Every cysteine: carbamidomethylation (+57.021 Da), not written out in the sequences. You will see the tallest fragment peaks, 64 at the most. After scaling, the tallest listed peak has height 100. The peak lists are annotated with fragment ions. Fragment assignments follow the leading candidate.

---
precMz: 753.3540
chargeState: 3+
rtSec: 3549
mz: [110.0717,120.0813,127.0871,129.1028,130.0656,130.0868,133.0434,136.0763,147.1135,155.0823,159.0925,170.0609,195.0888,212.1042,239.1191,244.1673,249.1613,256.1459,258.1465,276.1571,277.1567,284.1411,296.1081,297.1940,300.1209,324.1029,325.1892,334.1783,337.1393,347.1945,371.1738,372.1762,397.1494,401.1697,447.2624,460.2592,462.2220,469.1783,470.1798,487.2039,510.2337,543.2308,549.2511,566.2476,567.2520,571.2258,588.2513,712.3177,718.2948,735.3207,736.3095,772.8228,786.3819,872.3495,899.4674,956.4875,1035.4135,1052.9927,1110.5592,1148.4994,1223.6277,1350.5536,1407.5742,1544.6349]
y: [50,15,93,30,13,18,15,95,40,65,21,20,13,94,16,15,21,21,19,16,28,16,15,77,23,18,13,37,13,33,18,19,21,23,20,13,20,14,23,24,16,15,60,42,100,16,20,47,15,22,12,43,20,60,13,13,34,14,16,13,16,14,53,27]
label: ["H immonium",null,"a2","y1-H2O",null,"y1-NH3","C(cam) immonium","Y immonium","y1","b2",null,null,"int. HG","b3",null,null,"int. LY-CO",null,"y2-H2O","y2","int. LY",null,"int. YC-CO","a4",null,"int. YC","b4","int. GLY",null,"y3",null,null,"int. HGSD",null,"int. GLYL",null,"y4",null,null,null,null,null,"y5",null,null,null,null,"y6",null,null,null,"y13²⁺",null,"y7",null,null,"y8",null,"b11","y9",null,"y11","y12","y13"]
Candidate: GPGLYLIHGSDLYCYSDAEK
Reliability: confident
Modified residues: only the fixed ones
Calculated mass: 2257.0361 Da
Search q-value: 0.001
Protein: Hemopexin (HPX, A0A6J2C3G1)
Protein's organism: Zalophus californianus
Observed mass: 2257.040 Da
Peptide ends: one end was not made by the enzyme

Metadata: Sample: Zalophus californianus. Experimental condition: material: plasma, undepleted. The peptides result from digestion with trypsin. For these measurements the instrument was Orbitrap Fusion Lumos.